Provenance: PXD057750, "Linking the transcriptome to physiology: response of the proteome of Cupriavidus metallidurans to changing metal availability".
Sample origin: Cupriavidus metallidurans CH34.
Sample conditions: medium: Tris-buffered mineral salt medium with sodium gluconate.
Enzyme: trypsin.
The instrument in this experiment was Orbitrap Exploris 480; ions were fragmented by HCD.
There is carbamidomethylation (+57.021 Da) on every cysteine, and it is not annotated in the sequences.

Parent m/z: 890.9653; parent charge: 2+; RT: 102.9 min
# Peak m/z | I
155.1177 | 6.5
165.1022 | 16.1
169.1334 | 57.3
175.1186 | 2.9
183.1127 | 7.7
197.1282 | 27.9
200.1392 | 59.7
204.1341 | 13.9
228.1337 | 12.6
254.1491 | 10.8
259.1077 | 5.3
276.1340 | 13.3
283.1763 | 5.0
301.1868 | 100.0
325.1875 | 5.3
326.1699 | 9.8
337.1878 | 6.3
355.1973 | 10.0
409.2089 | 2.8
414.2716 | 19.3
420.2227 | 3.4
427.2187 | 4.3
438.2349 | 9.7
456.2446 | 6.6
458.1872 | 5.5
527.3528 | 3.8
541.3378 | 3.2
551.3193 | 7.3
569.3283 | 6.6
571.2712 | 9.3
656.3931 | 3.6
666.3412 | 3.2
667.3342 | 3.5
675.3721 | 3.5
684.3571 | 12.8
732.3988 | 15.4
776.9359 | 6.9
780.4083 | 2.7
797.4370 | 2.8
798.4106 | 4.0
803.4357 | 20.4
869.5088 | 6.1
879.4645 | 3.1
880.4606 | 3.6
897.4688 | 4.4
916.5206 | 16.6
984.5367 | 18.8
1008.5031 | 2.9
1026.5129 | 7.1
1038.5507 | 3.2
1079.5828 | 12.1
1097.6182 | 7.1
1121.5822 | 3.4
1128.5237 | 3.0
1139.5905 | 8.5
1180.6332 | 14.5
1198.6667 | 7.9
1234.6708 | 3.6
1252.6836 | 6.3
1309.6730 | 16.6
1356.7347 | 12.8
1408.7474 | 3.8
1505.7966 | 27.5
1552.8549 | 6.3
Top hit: FQPVETYLAGTSLAGAR
Probability: 0.99
Also possible: -
Modified residues: none
Formula: C80H125N21O25
Species: Cupriavidus metallidurans
Neutral mass: 1779.916 Da
Assigned peaks: 175.12 is y1, 259.11 is b2-NH3, 276.13 is b2, 325.19 is internal QPV, 326.17 is internal PVE, 427.22 is internal PVET, 675.37 is y7, 732.40 is y8, 803.44 is y9, 916.52 is y10, 1079.58 is y11, 1180.63 is y12, 1309.67 is y13, 1408.75 is y14, 1505.80 is y15